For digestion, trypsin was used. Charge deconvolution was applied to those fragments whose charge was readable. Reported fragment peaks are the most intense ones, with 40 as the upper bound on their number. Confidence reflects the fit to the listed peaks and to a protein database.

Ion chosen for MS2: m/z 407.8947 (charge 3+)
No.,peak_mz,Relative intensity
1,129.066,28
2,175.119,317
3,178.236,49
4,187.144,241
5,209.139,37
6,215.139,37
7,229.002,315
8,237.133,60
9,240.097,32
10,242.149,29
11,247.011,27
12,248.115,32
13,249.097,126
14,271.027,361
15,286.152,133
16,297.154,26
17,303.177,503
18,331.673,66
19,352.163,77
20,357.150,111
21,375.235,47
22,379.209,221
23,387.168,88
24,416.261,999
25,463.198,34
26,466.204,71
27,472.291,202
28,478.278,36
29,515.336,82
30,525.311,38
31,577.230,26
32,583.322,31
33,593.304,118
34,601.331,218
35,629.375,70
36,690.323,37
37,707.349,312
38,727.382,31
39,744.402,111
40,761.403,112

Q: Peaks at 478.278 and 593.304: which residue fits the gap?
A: Subtraction gives 115.026, which matches the residue mass of aspartate (D) (115.027).

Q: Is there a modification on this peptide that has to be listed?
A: None to report.

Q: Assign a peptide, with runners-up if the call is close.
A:
  LQHVDNVLQR, 99%

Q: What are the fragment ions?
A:
| m/z | ion |
|---|---|
| 175.12 | y1 |
| 303.18 | y2 |
| 416.26 | y3 |
| 515.34 | y4 |
| 629.38 | y5 |
| 744.40 | y6 |
| 242.15 | b2 |
| 379.21 | b3 |
| 478.28 | b4 |
| 593.30 | b5 |
| 297.15 | b5^2+ |
| 707.35 | b6 |
| 286.15 | y2-NH3 |
| 727.38 | y6-NH3 |
| 690.32 | b6-NH3 |
| 209.14 | int(HV-CO) |
| 237.13 | int(HV) |
| 352.16 | int(HVD) |
| 466.20 | int(HVDN) |

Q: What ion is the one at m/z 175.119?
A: m/z 175.119 is assigned as y1, that is, the last residue (R), charge 1+.